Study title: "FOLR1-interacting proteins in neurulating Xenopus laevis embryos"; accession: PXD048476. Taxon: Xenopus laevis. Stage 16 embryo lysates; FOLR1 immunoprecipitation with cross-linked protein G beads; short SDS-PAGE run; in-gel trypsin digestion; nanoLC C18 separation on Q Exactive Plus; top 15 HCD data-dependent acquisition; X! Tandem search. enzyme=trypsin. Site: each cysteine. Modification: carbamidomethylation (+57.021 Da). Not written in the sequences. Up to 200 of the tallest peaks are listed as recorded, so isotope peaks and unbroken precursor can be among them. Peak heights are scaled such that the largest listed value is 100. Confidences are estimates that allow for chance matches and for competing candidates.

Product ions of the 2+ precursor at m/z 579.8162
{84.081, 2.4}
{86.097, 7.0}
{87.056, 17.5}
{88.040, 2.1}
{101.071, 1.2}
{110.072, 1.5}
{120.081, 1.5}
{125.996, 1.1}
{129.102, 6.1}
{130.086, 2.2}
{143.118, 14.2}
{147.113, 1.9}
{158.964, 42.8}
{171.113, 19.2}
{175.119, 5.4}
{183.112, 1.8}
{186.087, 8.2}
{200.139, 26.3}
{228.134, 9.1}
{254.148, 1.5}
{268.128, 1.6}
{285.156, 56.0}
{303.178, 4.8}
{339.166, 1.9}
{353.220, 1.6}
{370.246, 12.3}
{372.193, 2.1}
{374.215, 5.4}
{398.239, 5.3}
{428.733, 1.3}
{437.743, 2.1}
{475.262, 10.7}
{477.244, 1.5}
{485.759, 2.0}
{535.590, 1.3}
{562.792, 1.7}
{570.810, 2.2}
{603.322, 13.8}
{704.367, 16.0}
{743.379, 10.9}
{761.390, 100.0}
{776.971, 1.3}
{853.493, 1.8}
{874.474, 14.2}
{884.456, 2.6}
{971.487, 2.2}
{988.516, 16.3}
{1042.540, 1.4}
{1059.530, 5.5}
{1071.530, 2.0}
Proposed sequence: VANIGTQTAGAR, firm, 99%
Modified residues: none; Molecular formula: C47H83N17O17; Calculated monoisotopic mass: 1157.6153 Da; Precursor error: +2.2 ppm; Backbone bonds with an ion: 9 of 11; Precursor neutral mass: 1157.618 Da; Stretches of unproven order: V1-A2, G10-A11
Assignments: {"175.119": "y(1)", "303.178": "y(3)", "374.215": "y(4)", "475.262": "y(5)", "603.322": "y(6)", "704.367": "y(7)", "761.390": "y(8)", "874.474": "y(9)", "437.743": "y(9) 2+", "988.516": "y(10)", "171.113": "b(2)", "285.156": "b(3)", "398.239": "b(4)", "743.379": "y(8)-H2O", "372.193": "y(8)-H2O 2+", "428.733": "y(9)-H2O 2+", "971.487": "y(10)-NH3", "485.759": "y(10)-H2O 2+", "268.128": "b(3)-NH3", "143.118": "a(2)", "370.246": "a(4)", "570.810": "prec-H2O 2+", "186.087": "int AN", "200.139": "int NI-CO", "228.134": "int NI", "86.097": "imm L/I", "87.056": "imm N", "101.071": "imm Q"}